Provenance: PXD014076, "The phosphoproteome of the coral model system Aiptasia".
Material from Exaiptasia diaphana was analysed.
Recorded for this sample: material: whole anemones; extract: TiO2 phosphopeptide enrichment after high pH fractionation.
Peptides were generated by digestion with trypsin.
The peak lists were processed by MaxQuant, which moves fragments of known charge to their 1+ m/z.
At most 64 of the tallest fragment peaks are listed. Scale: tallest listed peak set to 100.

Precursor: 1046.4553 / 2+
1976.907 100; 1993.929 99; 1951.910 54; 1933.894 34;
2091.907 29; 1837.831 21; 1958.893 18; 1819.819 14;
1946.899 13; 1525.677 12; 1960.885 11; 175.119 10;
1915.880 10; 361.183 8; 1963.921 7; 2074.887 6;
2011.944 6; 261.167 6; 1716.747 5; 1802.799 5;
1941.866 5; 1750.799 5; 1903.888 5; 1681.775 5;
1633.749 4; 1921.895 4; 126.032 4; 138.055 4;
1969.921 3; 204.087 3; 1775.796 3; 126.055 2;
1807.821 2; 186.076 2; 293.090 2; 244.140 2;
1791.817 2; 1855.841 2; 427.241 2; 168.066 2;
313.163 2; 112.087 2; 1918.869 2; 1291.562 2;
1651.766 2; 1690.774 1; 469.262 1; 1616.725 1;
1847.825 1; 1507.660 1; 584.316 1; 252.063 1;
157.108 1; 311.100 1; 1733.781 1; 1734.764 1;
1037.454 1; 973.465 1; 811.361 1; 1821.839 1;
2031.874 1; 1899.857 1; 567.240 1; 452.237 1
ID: RSS[Phospho]RPHSMYVSYAEGER [probable, 95%]
Mods: phosphorylation on S3
Formula: C84H131N28O31PS
Share of listed intensity explained: 22%
Bonds covered: 7 of 16
Source protein: Uncharacterized protein (A0A913XQA7)
Species: Exaiptasia diaphana
Residues the ladder does not order: R1-S2, P5-H6, S7-V10, S11-E14, G15-E16
Fragment annotation:
112.087	imm. R-17
157.108	y1-18
175.119	y1
244.140	b2
313.163	b3-98
361.183	y3
469.262	b4-98
567.240	b4
811.361	y7
1037.454	prec-18(2+)
1291.562	y11
1507.660	y13-18
1525.677	y13
1633.749	b14-98
1681.775	y14
1690.774	b15-98
1750.799	y15-98
1819.819	b16-98
1837.831	y16-98
2091.907	prec